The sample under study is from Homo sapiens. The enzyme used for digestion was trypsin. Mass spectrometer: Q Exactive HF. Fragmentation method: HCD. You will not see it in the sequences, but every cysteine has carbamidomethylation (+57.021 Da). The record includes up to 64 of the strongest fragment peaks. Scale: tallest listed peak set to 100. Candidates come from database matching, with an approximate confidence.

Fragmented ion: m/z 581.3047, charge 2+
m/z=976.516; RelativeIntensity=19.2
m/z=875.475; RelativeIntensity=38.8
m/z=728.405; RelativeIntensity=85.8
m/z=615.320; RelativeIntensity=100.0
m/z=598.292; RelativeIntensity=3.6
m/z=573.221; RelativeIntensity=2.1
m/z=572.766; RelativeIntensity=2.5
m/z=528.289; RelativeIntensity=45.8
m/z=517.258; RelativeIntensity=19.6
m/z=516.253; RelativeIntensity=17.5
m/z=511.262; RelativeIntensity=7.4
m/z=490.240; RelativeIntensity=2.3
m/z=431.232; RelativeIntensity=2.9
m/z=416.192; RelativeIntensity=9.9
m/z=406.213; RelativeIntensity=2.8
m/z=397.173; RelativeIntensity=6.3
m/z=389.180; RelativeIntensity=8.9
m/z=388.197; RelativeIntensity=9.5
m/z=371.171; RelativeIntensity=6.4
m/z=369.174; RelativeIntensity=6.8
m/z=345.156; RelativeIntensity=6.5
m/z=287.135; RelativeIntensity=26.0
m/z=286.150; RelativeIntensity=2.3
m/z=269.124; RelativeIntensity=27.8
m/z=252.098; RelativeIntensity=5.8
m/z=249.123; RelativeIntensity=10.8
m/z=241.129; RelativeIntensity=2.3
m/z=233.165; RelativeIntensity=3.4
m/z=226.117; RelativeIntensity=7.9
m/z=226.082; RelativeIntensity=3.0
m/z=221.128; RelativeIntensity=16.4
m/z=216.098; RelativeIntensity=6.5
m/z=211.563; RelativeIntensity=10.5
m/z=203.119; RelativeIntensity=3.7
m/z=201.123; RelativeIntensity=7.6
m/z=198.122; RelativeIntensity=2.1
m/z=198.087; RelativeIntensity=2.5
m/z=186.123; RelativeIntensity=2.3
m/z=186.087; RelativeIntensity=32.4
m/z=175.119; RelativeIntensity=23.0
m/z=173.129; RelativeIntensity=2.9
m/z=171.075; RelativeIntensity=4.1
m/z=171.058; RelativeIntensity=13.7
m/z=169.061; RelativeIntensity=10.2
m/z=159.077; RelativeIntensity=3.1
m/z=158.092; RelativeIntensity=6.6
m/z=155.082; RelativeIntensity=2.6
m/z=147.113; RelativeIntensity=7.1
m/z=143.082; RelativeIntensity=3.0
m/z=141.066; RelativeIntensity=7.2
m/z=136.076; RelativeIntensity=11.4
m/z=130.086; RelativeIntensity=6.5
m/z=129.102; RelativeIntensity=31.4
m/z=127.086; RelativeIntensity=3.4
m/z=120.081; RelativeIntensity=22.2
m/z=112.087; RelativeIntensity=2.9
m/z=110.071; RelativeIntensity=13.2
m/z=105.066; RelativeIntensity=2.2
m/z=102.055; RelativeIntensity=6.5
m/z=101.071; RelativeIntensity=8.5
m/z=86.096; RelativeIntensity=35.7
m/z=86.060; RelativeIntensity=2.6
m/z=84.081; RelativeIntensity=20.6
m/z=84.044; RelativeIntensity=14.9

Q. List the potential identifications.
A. ANTFISPQQR
Confidence: 0.99

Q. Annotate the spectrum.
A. y1 at 175.119 | y3 at 431.232 | y4 at 528.289 | y5 at 615.320 | y6 at 728.405 | y7 at 875.475 | y8 at 976.516 | b2 at 186.087 | b3 at 287.135 | y2-NH3 at 286.150 | y4-NH3 at 511.262 | y5-NH3 at 598.292 | b2-NH3 at 169.061 | b3-H2O at 269.124 | b4-H2O at 416.192 | a2 at 158.092 | int. IS-CO at 173.129 | int. NT-H2O at 198.087 | int. PQ-CO at 198.122 | int. IS at 201.123 | int. NT at 216.098 | int. TF-CO at 221.128 | int. PQ at 226.117 | int. TF at 249.123 | imm. Q-NH3 at 84.044 | imm. L/I at 86.096 | imm. Q at 101.071 | imm. R-NH3 at 112.087 | imm. F at 120.081